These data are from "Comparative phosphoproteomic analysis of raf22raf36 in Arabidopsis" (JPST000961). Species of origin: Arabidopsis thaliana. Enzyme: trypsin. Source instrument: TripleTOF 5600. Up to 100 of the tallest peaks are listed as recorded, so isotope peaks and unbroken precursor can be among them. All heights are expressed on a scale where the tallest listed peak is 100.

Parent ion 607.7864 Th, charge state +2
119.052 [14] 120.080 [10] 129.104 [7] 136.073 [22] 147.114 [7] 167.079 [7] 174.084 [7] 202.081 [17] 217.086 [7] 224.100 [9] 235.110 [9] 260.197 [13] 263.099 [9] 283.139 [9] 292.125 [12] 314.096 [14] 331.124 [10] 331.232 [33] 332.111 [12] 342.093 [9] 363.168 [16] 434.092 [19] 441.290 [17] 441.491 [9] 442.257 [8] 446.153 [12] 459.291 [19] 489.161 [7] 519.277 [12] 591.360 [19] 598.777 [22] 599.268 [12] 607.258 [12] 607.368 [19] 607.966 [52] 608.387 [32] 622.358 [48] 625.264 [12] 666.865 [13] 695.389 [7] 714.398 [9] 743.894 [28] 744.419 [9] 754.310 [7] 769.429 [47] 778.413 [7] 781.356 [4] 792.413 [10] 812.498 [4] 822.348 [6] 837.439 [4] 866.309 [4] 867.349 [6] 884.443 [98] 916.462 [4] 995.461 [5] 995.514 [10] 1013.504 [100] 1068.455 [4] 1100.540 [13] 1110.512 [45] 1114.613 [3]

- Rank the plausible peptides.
  NSEDFYQALK (99%)

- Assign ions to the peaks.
  m/z 147.114: y1
m/z 260.197: y2
m/z 331.232: y3
m/z 459.291: y4
m/z 622.358: y5
m/z 769.429: y6
m/z 884.443: y7
m/z 1013.504: y8
m/z 1100.540: y9
m/z 202.081: b2
m/z 331.124: b3
m/z 446.153: b4
m/z 1068.455: b9
m/z 129.104: y1-H2O
m/z 314.096: b3-NH3
m/z 174.084: a2
m/z 598.777: parent-H2O 2+
m/z 599.268: parent-NH3 2+
m/z 332.111: SED internal
m/z 363.168: YQA internal
m/z 120.080: immonium F

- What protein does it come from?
  Serine--tRNA ligase, cytoplasmic (At5g27470, Q39230), residues 314 to 323; number of other genes with the same peptide: 1.

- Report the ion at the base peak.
  m/z 1013.504 corresponds to y8, i.e. the last 8 residues (EDFYQALK), charge 1+.